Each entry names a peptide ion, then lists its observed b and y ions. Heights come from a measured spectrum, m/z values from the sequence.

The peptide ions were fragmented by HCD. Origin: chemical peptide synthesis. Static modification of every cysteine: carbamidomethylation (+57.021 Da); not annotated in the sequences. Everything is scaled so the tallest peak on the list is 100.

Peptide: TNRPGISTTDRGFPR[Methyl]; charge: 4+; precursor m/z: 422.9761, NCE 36
189.135|18 y1
216.098|3 b2
263.640|1 b5++
286.187|12 y2
323.693|57 y5++
372.199|19 b3
381.206|10 y6++
431.730|33 y7++
433.256|4 y3
439.902|3 y12+++
482.254|38 y8++
490.277|27 y4
491.936|15 y13+++
525.770|98 y9++
526.273|100 b5
529.950|46 y14+++
582.312|7 y10++
610.823|17 y11++
639.357|6 b6
646.378|1 y5
659.349|39 y12++
726.389|2 b7
827.437|1 b8

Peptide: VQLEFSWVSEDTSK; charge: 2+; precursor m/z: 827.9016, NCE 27
147.113|8 y1
228.134|100 b2
341.218|21 b3
450.219|7 y4
470.261|14 b4
666.294|31 y6
765.362|28 y7
1038.474|40 y9
1185.542|43 y10
1314.585|36 y11
1427.669|57 y12

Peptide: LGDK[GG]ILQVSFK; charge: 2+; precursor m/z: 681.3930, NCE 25
147.113|18 y1
171.113|3 b2
286.140|6 b3
294.181|21 y2
381.213|66 y3
480.282|35 y4
528.278|41 b4
538.827|27 y8++
596.340|57 y9++
608.340|58 y5
624.851|81 y10++
641.362|63 b5
721.424|100 y6
754.446|42 b6
834.508|63 y7
882.504|25 b7
981.573|41 b8
1068.605|14 b9
1076.646|12 y8
1191.673|5 y9
1215.673|10 b10
1248.695|7 y10

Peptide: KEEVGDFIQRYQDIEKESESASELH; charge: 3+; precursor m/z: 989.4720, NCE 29
156.077|100 y1
258.145|6 b2
269.161|25 y2
387.187|8 b3
398.203|3 y3
485.235|8 y4
486.256|8 b4
556.273|6 y5
558.762|3 y10++
643.305|8 y6
658.304|11 b6
679.825|6 y12++
747.373|6 b12++
772.347|3 y7
804.886|19 b13++
805.373|14 b7
859.379|8 y8
861.428|8 b14++
925.950|17 b15++
988.422|8 y9
1024.980|3 y17++
1054.518|8 b17++
1081.522|3 y18++
1155.056|11 y19++
1162.556|6 b19++
1212.569|6 y20++
1241.080|14 y21++
1241.590|14 b21++
1245.559|3 y11
1285.106|3 b22++
1290.614|6 y22++
1349.628|11 b23++
1355.136|6 y23++
1406.170|14 b24++
1419.657|6 y24++